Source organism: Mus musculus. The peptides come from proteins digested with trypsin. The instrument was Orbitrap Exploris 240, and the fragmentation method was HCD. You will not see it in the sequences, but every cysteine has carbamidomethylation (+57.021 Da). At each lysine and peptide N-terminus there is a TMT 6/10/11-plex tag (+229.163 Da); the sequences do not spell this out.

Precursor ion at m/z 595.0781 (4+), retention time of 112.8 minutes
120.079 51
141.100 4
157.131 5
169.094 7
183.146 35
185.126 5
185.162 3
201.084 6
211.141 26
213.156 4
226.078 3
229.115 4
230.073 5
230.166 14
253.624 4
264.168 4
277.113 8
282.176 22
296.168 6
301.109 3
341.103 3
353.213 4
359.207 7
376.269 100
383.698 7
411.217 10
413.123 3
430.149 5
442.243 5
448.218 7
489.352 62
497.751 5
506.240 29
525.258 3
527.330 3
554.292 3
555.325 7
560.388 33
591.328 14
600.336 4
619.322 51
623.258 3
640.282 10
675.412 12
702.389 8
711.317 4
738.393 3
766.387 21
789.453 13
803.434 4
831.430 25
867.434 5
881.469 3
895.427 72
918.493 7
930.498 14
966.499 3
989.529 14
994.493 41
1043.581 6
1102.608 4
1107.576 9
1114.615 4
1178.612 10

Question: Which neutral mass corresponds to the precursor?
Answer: Neutral mass = 4 × (m/z − 1.00728) = 2376.283 Da.

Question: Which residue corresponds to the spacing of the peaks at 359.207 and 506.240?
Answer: The interval measures 147.033 and matches methionine (M) with oxidation, residue mass 147.035.

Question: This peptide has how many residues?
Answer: 17 residues long.

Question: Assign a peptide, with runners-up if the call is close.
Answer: EM(ox)IFEVLAPLAENDAIK
Conf.: 90%

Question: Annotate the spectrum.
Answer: 120.079 -> F immonium | 141.100 -> internal-AP-CO | 157.131 -> internal-LA-CO | 169.094 -> internal-AP | 183.146 -> internal-PL-CO | 185.126 -> internal-LA | 185.162 -> internal-VL-CO | 201.084 -> internal-AE | 211.141 -> internal-PL | 213.156 -> internal-VL | 229.115 -> internal-EV | 230.073 -> internal-ND | 230.166 -> cleaved tag | 277.113 -> internal-FE | 282.176 -> internal-LAP | 301.109 -> internal-NDA | 353.213 -> internal-APLA | 359.207 -> b1 | 376.269 -> y1 | 411.217 -> internal-PLAE | 430.149 -> internal-AEND | 442.243 -> b2-CH4SO | 489.352 -> y2 | 506.240 -> b2 | 525.258 -> internal-PLAEN | 555.325 -> b3-CH4SO | 560.388 -> y3 | 591.328 -> a3 | 600.336 -> y9++ | 619.322 -> b3 | 640.282 -> internal-PLAEND | 675.412 -> y4 | 702.389 -> b4-CH4SO | 738.393 -> a4 | 766.387 -> b4 | 789.453 -> y5 | 831.430 -> b5-CH4SO | 867.434 -> a5 | 895.427 -> b5 | 918.493 -> y6 | 930.498 -> b6-CH4SO | 966.499 -> a6 | 989.529 -> y7 | 994.493 -> b6 | 1043.581 -> b7-CH4SO | 1102.608 -> y8 | 1107.576 -> b7 | 1114.615 -> b8-CH4SO | 1178.612 -> b8

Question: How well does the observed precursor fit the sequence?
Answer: Calculation gives m/z 595.0827, hence an error of -7.7 ppm.

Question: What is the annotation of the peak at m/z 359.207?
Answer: m/z 359.207 represents b1, namely the first residue (E), charge 1+.